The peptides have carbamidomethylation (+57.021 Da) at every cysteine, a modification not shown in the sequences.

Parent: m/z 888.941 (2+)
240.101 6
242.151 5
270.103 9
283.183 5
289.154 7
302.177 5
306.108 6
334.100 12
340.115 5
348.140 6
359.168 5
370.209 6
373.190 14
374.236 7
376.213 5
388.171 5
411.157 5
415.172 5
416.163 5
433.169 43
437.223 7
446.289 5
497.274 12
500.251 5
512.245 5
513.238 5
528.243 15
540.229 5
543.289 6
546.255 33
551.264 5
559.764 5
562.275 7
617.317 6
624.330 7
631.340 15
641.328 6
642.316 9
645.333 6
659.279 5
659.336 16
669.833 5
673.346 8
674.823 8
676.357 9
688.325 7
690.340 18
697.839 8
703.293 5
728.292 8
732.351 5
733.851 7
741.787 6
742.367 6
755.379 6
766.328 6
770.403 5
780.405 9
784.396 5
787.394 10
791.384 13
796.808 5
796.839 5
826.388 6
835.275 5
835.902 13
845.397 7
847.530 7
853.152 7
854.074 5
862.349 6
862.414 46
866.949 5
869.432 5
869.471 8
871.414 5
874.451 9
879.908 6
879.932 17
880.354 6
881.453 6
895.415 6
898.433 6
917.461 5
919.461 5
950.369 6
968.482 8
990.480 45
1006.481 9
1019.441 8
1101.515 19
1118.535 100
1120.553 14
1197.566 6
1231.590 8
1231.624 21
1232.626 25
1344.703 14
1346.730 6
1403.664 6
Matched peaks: 562.275 -> y4, 690.340 -> y5 +Q, 791.384 -> y6 +T, 862.414 -> y7 +A, 990.480 -> y8 +Q, 1118.535 -> y9 +Q, 559.764 -> y9++, 1231.624 -> y10 +I, 1344.703 -> y11 +L, 334.100 -> b2 +W(diox)D, 433.169 -> b3 +V, 546.255 -> b4 +L, 659.336 -> b5 +I, 787.394 -> b6 +Q, 845.397 -> y7-NH3, 1101.515 -> y9-NH3, 551.264 -> y9-NH3++, 528.243 -> b4-H2O, 641.328 -> b5-H2O, 898.433 -> b7-NH3, 968.482 -> b8-H2O, 306.108 -> a2, 631.340 -> a5, 879.932 -> precursor-H2O++, 242.151 -> IQ internal, 370.209 -> IQQ internal, 1232.626 -> y10 M+1
Candidate: W(diox)DVLIQQATQCLNR
Assignment confidence: 0.85
Modifications: dioxidation on W1; Molecular formula: C75H121N23O25S; Monoisotopic mass: 1775.8625 Da; Bonds covered: 9 of 13; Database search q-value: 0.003; Protein: Heterogeneous nuclear ribonucleoprotein U-like protein 1 (HNRNPUL1, Q9BUJ2); Location: 477-490; Protein's organism: Homo sapiens; Neutral mass: 1775.867 Da; Order not fixed by the main ion series: W1-D2, C11-R14

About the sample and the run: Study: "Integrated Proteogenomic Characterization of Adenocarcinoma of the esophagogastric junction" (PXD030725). Species: Homo sapiens. Sample details: material: esophagogastric junction tissue. The sample was digested using trypsin. Acquisition instrument: autoflex.